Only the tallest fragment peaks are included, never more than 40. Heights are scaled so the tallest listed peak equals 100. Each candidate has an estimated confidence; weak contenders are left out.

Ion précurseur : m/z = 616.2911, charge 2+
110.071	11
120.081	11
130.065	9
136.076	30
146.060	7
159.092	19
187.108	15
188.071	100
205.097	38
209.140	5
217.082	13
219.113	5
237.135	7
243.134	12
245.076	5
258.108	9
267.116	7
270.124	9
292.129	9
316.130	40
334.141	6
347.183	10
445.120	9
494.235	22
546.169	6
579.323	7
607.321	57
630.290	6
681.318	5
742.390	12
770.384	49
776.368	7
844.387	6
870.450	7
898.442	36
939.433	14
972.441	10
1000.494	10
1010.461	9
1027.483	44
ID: HVQELYQEW
Probability: 99%
Modifications: none; Precursor mass error: +0.6 ppm; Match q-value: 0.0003; Order not shown by the fragments: H1-V2, Q3-E4
Fragment assignments:
110.071	11 [immonium H]
120.081	11 [?]
130.065	9 [?]
136.076	30 [immonium Y]
146.060	7 [?]
159.092	19 [immonium W]
187.108	15 [?]
188.071	100 [?]
205.097	38 [y1]
209.140	5 [a2]
217.082	13 [?]
219.113	5 [?]
237.135	7 [b2]
243.134	12 [int. EL]
245.076	5 [?]
258.108	9 [int. QE]
267.116	7 [?]
270.124	9 [?]
292.129	9 [int. YQ]
316.130	40 [y2-H2O]
334.141	6 [y2]
347.183	10 [b3-H2O]
445.120	9 [?]
494.235	22 [b4]
546.169	6 [?]
579.323	7 [a5]
607.321	57 [b5]
630.290	6 [?]
681.318	5 [?]
742.390	12 [a6]
770.384	49 [b6]
776.368	7 [?]
844.387	6 [?]
870.450	7 [a7]
898.442	36 [b7]
939.433	14 [?]
972.441	10 [?]
1000.494	10 [?]
1010.461	9 [b8-NH3]
1027.483	44 [b8]

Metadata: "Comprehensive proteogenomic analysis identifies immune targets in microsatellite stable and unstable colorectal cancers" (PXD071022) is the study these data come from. Species: Homo sapiens. Sample details: material: primary tumor tissue (large intestine); clinical group: colorectal adenocarcinoma; extract: HLA class I peptides (W6/32 immunoprecipitation). The peptides were not produced by a protease digestion step. Mass spectrometer: Orbitrap Ascend.